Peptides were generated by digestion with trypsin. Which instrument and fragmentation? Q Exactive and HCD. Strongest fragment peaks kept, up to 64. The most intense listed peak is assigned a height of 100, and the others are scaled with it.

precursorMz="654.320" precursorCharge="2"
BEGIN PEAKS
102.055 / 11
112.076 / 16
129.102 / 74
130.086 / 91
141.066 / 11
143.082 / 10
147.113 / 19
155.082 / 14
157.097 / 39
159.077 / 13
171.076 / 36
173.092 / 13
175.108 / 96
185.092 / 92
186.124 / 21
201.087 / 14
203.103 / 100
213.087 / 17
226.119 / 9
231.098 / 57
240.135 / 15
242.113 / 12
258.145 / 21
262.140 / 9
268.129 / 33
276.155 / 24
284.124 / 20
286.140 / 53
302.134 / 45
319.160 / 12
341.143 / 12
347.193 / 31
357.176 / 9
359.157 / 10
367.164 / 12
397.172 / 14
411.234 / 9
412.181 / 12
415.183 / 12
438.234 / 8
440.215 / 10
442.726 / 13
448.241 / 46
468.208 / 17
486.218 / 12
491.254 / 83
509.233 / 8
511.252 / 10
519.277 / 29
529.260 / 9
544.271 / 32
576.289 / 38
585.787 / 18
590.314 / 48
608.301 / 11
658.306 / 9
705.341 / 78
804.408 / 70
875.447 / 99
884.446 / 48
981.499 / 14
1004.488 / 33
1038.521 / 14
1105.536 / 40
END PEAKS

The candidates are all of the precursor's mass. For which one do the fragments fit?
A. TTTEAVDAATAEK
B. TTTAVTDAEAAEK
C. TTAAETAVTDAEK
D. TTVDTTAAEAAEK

Option A, TTTEAVDAATAEK. Matched b and y ions: 12 for A, 6 for B, 5 for C and 5 for D.

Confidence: high, 99%
Peak annotations: 102.055 [immonium E], 129.102 [y1-18], 130.086 [y1-17], 143.082 [internal-AA], 147.113 [y1], 155.082 [internal-AT-18], 173.092 [internal-AT], 175.108 [a2], 185.092 [b2-18], 201.087 [internal-EA], 203.103 [b2], 213.087 [internal-TE-18], 231.098 [internal-TE], 258.145 [y2-18], 276.155 [y2], 284.124 [internal-TEA-18], 286.140 [b3-18], 302.134 [internal-TEA], 347.193 [y3], 357.176 [internal-AVDA], 359.157 [internal-DAAT], 415.183 [b4-18], 448.241 [y4], 486.218 [b5-18], 519.277 [y5], 544.271 [y11-18^2], 590.314 [y6], 705.341 [y7], 804.408 [y8], 875.447 [y9], 1004.488 [y10], 1105.536 [y11]